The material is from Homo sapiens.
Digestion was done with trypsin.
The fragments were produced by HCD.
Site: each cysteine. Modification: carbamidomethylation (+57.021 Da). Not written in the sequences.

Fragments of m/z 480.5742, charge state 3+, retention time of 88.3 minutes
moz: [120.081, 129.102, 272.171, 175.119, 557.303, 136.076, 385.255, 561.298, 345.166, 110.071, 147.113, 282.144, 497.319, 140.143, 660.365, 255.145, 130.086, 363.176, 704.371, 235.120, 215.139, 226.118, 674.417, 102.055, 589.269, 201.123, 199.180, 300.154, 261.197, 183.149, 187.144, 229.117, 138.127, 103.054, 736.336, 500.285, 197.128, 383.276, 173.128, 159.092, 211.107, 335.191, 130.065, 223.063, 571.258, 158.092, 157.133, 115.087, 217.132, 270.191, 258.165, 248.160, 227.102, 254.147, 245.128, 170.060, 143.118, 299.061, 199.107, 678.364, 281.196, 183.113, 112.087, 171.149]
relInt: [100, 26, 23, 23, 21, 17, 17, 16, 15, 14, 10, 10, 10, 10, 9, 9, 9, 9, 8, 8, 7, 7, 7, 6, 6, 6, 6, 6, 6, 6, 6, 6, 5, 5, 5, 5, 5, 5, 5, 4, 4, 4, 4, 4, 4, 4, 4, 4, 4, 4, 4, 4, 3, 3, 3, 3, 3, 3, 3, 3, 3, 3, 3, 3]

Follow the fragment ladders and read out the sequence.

Charge 3+ and m/z 480.5742 put the neutral mass of the precursor at 1438.701 Da.

The y ions, taken from the C-terminus, build up from water plus a proton (19.018):
y1 175.119: +156.101 = R
y2 272.171: +97.052 = P
y3 385.255: +113.084 = L/I
y4 500.285: +115.030 = D
y5 557.303: +57.018 = G
y6 704.371: +147.068 = F
From the last y ion to the intact peptide (MH+): 735.34 = a gap that this step does not resolve

b-ion ladder, read starting at the N-terminus, from a single proton (1.007):
b2 235.120: +234.113 = a gap that may be A + Y, or F + S, or H + P (this step gives no order)
b3 363.176: +128.056 = Q
b5 589.269: +226.093 = a gap that may be E + P (this step gives no order)
b6 736.336: +147.067 = F

That gives (234.113 Da)Q(226.093 Da)FFGDLPR; these steps do not settle the rest. L = Leu or Ile.

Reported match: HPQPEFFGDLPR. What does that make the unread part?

234.113: HP, 234.112 by calculation
226.093: PE, 226.095 by calculation
Total: 1438.699 Da calculated, 1438.701 Da from the precursor.

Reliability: confident, 99%
Interpreted peaks: 102.055 is imm(E), 110.071 is imm(H), 112.087 is imm(R-17), 120.081 is imm(F), 158.092 is y1-17, 175.119 is y1, 199.107 is internal-PE-28, 201.123 is internal-DL-28, 226.118 is internal-PQ, 227.102 is internal-PE, 229.117 is internal-DL, 235.120 is b2, 255.145 is y2-17, 272.171 is y2, 345.166 is b3-18, 363.176 is b3, 385.255 is y3, 500.285 is y4, 557.303 is y5, 571.258 is b5-18, 589.269 is b5, 704.371 is y6, 736.336 is b6